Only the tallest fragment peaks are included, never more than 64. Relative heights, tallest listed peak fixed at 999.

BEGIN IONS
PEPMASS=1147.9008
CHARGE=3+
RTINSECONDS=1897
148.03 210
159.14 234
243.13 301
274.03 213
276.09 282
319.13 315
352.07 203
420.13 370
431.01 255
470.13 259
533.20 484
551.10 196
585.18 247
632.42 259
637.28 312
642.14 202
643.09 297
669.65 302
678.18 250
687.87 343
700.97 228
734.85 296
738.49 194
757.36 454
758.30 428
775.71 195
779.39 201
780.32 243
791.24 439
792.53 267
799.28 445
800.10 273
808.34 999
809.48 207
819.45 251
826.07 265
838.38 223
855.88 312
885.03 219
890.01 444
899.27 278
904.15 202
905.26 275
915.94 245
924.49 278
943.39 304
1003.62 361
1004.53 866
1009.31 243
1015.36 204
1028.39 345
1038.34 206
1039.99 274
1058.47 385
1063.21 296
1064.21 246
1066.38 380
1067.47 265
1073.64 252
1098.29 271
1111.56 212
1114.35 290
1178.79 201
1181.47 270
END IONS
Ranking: {"ELVETFTGHSGEINTISSVASTDGTEFVLTTAK": "90%"}
Modified residues: none; Molecular formula: C149H237N37O56; Cleavages seen: 12 of 32; Protein match: RE25260p (CG2396, Q8SXT6); Residues: 185-217; Protein's organism: Drosophila melanogaster; Residues the ladder does not order: E1-L2, V3-S10, G11-I13, N14-T15, I16-T22, T25-E26, T31-K33
Interpreted peaks: 808.34 is b15^2+ | 533.20 is y5 | 1066.38 is y10 | 420.13 is y4 | 319.13 is y3 | 855.88 is y25^3+ or b16-H2O^2+ | 243.13 is b2 | 1181.47 is y11 | 1067.47 is y10 M+1 | 632.42 is y6 | 1009.31 is y9 | 700.97 is b13^2+ | 779.39 is y7 | 551.10 is b10^2+

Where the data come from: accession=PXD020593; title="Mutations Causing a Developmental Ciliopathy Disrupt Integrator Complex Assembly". Species listed for the study: Drosophila melanogaster and Homo sapiens. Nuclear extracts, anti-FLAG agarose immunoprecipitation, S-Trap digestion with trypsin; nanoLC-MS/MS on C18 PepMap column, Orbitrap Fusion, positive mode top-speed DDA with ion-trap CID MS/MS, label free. Conditions of this sample: strain: S2. Proteins were subjected to digestion with trypsin. Recorded on Orbitrap Fusion. Fragment m/z values are accurate only to about 0.5.